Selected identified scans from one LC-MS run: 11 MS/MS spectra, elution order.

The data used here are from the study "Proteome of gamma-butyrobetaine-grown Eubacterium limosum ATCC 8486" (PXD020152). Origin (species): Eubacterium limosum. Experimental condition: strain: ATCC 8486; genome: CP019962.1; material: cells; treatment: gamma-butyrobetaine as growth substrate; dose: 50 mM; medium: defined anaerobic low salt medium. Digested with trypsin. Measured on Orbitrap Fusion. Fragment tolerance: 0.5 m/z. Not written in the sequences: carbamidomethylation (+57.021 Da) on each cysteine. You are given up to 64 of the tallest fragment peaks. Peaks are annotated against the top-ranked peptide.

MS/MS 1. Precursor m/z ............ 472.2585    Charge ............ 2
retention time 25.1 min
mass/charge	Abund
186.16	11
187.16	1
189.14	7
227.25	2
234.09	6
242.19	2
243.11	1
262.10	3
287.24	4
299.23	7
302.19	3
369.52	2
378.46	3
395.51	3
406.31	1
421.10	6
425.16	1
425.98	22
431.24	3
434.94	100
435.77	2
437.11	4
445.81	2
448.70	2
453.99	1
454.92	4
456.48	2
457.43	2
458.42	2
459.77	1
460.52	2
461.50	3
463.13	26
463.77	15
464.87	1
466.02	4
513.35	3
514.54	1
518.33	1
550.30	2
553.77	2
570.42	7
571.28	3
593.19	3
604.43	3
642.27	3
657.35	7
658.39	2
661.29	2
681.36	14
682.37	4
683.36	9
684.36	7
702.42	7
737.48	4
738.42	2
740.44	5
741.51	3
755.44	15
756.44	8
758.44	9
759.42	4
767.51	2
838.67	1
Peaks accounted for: b8++ or y8-H2O++ 434.94 | prec-H2O++ 463.13 | b8-H2O++ 425.98 | b7+ 755.44 | b2+ 186.16 | y7+ 758.44 | b7+ M+1 756.44 | y6+ 657.35 | y2+ 189.14 | y7-H2O+ 740.44 | b7-H2O+ 737.48 | y7+ M+1 759.42 | b3+ 287.24 | y4+ 431.24 | y3+ 302.19 | y7-H2O+ M+1 741.51 | b5+ 513.35 | b6+ 642.27 | y6+ M+1 658.39
Top hit: GKTPEEILG (99%)
Elemental formula: C41H70N10O15
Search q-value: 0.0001
Protein's organism: Eubacterium limosum

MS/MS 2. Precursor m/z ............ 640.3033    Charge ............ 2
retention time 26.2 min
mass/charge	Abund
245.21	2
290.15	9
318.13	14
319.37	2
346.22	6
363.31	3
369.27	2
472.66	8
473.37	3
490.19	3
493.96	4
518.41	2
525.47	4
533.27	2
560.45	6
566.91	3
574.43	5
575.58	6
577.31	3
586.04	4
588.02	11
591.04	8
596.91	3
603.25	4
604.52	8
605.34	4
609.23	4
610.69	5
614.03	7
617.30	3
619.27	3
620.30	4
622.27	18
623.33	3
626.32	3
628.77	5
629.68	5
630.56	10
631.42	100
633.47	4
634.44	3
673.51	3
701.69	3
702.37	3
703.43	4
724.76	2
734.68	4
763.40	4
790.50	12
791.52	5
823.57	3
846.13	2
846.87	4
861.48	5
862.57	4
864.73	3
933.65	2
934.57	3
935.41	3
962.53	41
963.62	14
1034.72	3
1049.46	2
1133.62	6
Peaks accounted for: prec-H2O++ 631.42 | y9+ 962.53 | b2+ 318.13 | y9+ M+1 963.62 | y7+ 790.50 | a2+ 290.15 | y3+ 346.22 | b10+ 1133.62 | y5+ 574.43 | y7+ M+1 791.52 | y8+ 861.48 | y6+ 703.43 | b5+ 577.31 | b8+ 934.57 | b4+ 490.19
Top hit: MWTASEDLQAK (99%)
Elemental formula: C55H86N14O19S
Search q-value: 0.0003
Protein's organism: Eubacterium limosum

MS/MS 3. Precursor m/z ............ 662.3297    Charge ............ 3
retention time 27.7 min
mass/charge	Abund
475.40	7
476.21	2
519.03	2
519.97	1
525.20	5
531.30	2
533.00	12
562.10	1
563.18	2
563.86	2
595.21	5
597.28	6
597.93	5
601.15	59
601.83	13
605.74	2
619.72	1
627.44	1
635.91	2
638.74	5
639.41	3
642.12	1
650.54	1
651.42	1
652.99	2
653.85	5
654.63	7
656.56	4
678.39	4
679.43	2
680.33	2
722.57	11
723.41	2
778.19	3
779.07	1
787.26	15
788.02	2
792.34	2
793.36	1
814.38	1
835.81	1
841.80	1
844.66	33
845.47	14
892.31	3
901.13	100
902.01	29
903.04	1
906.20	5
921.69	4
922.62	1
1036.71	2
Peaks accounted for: y14++ 901.13 | y14+++ 601.15 | y13++ 844.66 | y12++ 787.26 | y8++ 533.00 | y11++ 722.57 | y7++ 475.40 | y10++ 653.85 | b15++ 906.20 | y5+ 678.39 | b7+ 792.34
Top hit: AILDEHLEDRDFINER (99%)
Elemental formula: C85H133N25O30
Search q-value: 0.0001

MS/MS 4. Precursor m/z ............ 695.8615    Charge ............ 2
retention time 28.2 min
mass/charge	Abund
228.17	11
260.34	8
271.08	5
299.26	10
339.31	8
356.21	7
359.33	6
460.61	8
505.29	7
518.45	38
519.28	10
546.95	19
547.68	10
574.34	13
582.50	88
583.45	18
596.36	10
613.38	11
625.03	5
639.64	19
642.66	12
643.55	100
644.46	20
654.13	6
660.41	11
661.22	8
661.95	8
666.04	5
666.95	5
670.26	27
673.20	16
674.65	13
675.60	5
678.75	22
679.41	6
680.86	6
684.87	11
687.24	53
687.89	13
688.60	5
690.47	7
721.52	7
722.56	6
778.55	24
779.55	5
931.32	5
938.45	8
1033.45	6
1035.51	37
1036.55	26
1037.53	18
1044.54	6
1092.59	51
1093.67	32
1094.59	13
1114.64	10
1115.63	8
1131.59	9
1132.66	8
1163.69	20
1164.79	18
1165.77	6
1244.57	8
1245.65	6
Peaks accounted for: y11++ 582.50 | prec-H2O++ 687.24 | y10+ 1092.59 | y9++ 518.45 | y9+ 1035.51 | y10+ M+1 1093.67 | b7+ 670.26 | y9+ M+1 1036.55 | y7+ 778.55 | y11+ 1163.69 | y10++ 546.95 | y12++ 639.64 | y11+ M+1 1164.79 | y5+ 574.34 | b2+ 228.17 | b6+ 613.38 | b3+ 299.26 | b11+ 1131.59 | b12+ 1244.57 | b4-NH3+ 339.31 | y2+ 260.34 | y8+ 938.45 | b11+ M+1 1132.66 | b4+ 356.21 | y6+ 721.52 | y3+ 359.33 | b12+ M+1 1245.65 | a3+ 271.08 | b9+ 931.32 | y7+ M+1 779.55
Top hit: LNAGPCGFNTVIK (99%)
Elemental formula: C61H99N17O18S
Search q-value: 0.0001
Protein's organism: Eubacterium limosum

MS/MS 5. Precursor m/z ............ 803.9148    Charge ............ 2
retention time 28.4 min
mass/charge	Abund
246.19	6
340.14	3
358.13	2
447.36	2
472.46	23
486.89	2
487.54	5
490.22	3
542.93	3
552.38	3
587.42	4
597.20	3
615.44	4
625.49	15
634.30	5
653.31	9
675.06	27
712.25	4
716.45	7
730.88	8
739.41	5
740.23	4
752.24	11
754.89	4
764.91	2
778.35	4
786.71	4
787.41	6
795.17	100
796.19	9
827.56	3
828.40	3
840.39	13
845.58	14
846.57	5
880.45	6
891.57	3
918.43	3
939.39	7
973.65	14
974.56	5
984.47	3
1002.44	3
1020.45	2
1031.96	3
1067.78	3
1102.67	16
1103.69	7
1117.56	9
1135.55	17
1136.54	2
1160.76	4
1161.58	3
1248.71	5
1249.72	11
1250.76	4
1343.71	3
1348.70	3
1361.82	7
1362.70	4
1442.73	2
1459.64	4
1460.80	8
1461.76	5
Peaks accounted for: prec-H2O++ 795.17 | y11++ 675.06 | y4+ 472.46 | b9+ 1135.55 | y9+ 1102.67 | y10++ 625.49 | y7+ 845.58 | y8+ 973.65 | y10+ 1249.72 | b9-H2O+ 1117.56 | b12+ 1460.80 | y9+ M+1 1103.69 | b11+ 1361.82 | y6+ 716.45 | y2+ 246.19 | y7+ M+1 846.57 | b10+ 1248.71 | b5+ 634.30 | b12+ M+1 1461.76 | y8+ M+1 974.56 | b11+ M+1 1362.70 | y5+ 587.42 | y10+ M+1 1250.76 | b11-H2O+ 1343.71 | y7-H2O+ 827.56 | b7+ 891.57 | b3-H2O+ 340.14 | b8-H2O+ 1002.44 | b9+ M+1 1136.54 | b8+ 1020.45 | b12-H2O+ 1442.73 | b3+ 358.13
Top hit: EEVFEKEEDLIVK (99%)
Elemental formula: C72H115N15O26
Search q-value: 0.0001

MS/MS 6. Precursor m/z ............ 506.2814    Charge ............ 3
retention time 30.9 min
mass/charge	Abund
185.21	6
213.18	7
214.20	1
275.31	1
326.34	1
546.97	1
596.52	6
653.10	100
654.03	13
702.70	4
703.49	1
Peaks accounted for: y11++ 653.10 | b2+ 213.18 | y10++ 596.52 | a2+ 185.21 | y12++ 702.70 | y2+ 275.31 | b3+ 326.34
Top hit: LVLVDEVVEMDKK (90%)
Elemental formula: C67H117N15O22S
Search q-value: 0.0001
Protein's organism: Eubacterium limosum

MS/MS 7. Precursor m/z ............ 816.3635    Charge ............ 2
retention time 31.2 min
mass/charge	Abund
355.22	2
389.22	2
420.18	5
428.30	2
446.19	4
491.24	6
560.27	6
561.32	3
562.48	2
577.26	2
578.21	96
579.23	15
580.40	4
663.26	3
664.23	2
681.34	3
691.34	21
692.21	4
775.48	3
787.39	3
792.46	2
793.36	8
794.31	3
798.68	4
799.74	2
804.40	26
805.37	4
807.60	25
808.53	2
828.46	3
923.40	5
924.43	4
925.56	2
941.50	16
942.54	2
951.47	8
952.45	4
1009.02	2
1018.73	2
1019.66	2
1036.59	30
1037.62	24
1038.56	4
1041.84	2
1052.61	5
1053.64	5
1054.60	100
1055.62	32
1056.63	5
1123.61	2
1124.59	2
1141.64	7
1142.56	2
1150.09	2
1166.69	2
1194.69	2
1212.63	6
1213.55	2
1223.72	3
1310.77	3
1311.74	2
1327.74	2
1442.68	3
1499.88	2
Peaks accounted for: b10+ 1054.60 | y6+ 578.21 | b10+ M+1 1055.62 | b10-H2O+ 1036.59 | y8+ 804.40 | prec-H2O++ 807.60 | b10-H2O+ M+1 1037.62 | y7+ 691.34 | b9+ 941.50 | y6+ M+1 579.23 | y9+ 951.47 | b11+ 1141.64 | y5+ 491.24 | b12+ 1212.63 | y6-H2O+ 560.27 | b9-H2O+ 923.40 | y10+ 1052.61 | y4+ 420.18 | y8+ M+1 805.37 | y7+ M+1 692.21 | y9+ M+1 952.45 | b8+ 828.46 | b7+ 681.34 | y12+ 1223.72 | b14+ 1442.68 | y8-NH3+ 787.39 | b7-H2O+ 663.26 | b9+ M+1 942.54 | b11+ M+1 1142.56 | b12+ M+1 1213.55 | y11+ 1166.69 | b13+ 1327.74 | b11-H2O+ 1123.61
Top hit: GTYSGNTFLISADDGN (99%)
Elemental formula: C69H102N18O28
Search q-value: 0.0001
Protein's organism: Eubacterium limosum

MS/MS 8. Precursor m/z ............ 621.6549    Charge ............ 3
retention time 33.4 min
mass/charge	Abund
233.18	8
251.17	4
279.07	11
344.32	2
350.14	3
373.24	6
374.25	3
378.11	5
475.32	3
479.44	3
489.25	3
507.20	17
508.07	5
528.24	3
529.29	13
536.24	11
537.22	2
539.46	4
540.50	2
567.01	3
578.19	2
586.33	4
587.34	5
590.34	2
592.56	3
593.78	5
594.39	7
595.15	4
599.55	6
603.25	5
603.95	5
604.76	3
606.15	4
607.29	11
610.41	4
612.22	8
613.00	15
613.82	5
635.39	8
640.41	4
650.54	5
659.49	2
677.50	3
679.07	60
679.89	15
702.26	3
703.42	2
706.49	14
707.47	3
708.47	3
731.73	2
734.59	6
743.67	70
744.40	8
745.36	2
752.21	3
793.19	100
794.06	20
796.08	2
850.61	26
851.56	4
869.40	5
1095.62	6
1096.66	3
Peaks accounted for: y14++ 793.19 | y13++ 743.67 | y12++ 679.07 | y15++ 850.61 | b4+ 507.20 | y9++ or y14+++ 529.29 | a5+ 536.24 | b2+ 279.07 | y11++ 650.54 | y10++ 593.78 | b3+ 378.11 | b4+ M+1 508.07 | a2+ 251.17 | b6+ 677.50 | b4-H2O+ 489.25 | a3+ 350.14
Top hit: YDVEGLEGELLENVKR (90%)
Elemental formula: C81H131N21O29
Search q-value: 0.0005

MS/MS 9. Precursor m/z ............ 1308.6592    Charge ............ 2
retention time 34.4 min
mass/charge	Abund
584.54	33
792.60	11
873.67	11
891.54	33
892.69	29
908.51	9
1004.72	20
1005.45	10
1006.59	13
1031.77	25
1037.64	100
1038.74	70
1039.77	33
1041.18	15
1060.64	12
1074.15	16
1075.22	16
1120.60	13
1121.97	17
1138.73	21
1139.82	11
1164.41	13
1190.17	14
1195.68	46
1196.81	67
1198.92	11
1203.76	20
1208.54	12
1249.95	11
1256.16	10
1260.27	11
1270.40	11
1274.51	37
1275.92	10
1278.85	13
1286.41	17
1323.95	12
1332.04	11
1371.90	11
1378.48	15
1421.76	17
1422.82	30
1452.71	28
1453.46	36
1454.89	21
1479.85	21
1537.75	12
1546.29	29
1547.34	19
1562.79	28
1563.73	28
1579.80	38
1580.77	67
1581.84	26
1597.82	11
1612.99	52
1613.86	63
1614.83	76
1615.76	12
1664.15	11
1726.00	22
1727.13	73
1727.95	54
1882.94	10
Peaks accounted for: y9+ 1037.64 | y9+ M+1 1038.74 | y14+ M+1 1613.86 | y14+ 1612.99 | y11+ 1195.68 | b14+ 1579.80 | b8+ 891.54 | y5+ 584.54 | b14-NH3+ 1562.79 | y13+ 1452.71 | b14-NH3+ M+1 1563.73 | y15+ 1726.00 | y10+ 1138.73 | b9+ 1004.72 | b12+ 1421.76 | b10+ 1164.41 | y12+ 1323.95 | b7+ 792.60 | y10+ M+1 1139.82 | b8-H2O+ 873.67
Top hit: VIFMDEGVICEQGTPQEVILNPK (90%)
Elemental formula: C115H186N28O37S2
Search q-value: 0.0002

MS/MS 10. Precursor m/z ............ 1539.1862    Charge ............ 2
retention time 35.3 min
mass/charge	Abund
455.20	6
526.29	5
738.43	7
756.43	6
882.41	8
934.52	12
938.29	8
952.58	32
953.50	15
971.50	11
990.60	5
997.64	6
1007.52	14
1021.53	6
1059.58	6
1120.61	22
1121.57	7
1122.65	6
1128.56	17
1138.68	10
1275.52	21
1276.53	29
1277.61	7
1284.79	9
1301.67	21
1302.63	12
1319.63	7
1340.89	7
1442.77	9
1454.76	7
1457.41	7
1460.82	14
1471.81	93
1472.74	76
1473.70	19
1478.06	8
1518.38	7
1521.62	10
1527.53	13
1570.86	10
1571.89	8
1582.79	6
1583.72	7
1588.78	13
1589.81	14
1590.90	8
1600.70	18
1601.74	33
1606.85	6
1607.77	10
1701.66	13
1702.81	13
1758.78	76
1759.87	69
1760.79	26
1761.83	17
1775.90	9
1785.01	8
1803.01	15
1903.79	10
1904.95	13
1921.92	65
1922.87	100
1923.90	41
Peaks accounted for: y13+ 1471.81 | y16+ 1758.78 | y13+ M+1 1472.74 | y16+ M+1 1759.87 | y17+ 1921.92 | b9-H2O+ 952.58 | b12-H2O+ 1301.67 | y11+ 1275.52 | y14+ 1600.70 | y10+ 1128.56 | b9-H2O+ M+1 953.50 | b17+ 1803.01 | y15+ M+1 1702.81 | b15-H2O+ 1588.78 | y15+ 1701.66 | b12-H2O+ M+1 1302.63 | b11-H2O+ 1138.68 | b17-H2O+ 1785.01 | y8+ 882.41 | y14-NH3+ 1583.72 | b12+ 1319.63 | b7-H2O+ 738.43 | y13-NH3+ 1454.76 | y9+ 997.64 | b15+ 1606.85 | y14-H2O+ 1582.79 | b7+ 756.43
Top hit: GYTAYAETISVYGTEPVFMDGDDTPYSK (90%)
Elemental formula: C138H197N29O49S
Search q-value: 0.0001
Protein's organism: Eubacterium limosum

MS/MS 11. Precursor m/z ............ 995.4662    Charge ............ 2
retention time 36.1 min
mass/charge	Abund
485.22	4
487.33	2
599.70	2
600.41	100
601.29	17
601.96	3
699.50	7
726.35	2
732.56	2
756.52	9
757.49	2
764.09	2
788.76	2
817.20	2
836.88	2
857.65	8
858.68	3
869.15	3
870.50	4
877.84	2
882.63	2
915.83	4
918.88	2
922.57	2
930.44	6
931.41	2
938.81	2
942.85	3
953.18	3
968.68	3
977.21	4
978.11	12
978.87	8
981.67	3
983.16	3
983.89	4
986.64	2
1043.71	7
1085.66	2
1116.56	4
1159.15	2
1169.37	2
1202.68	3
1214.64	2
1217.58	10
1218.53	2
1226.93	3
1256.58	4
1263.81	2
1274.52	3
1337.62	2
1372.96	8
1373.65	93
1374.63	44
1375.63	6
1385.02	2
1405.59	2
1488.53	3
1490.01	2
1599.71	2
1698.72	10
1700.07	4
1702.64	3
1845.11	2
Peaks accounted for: y6+ 600.41 | y14+ 1373.65 | y14+ M+1 1374.63 | y6+ M+1 601.29 | b11-NH3+ 1217.58 | b16-NH3+ 1698.72 | y8+ 756.52 | y9+ 857.65 | y7+ 699.50 | y11+ 1043.71 | y18++ 915.83 | y9+ M+1 858.68 | prec-H2O++ 986.64 | b11-NH3+ M+1 1218.53 | y8+ M+1 757.49
Top hit: CDIIDCAVDATGVPEVGAK (90%)
Elemental formula: C82H136N22O31S2
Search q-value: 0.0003